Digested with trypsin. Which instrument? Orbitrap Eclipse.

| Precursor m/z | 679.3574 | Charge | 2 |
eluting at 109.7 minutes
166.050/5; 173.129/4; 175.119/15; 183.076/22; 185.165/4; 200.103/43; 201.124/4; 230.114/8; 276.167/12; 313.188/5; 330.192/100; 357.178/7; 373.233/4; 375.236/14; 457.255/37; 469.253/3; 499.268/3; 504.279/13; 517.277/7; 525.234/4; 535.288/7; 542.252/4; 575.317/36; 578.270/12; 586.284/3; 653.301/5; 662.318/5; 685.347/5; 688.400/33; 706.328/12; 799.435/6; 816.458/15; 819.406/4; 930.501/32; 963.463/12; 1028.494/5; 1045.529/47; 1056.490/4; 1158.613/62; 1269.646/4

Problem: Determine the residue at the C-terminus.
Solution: Arginine, symbol R.

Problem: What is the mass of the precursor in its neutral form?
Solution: Neutral mass = 2 × (m/z − 1.00728) = 1356.700 Da.

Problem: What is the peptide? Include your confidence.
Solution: AQLDNQLAEVTR (confidence 99%)

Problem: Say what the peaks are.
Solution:
1158.61  y10
1045.53  y9
200.10  b2
575.32  y5
688.40  y6
930.50  y8
183.08  b2-NH3
816.46  y7
175.12  y1
375.24  y3
504.28  y4
276.17  y2
357.18  internal-QLD
799.44  y7-NH3
313.19  b3
1028.49  y9-NH3
542.25  b5
201.12  internal-VT
173.13  internal-VT-CO
525.23  b5-NH3
1269.65  y11-NH3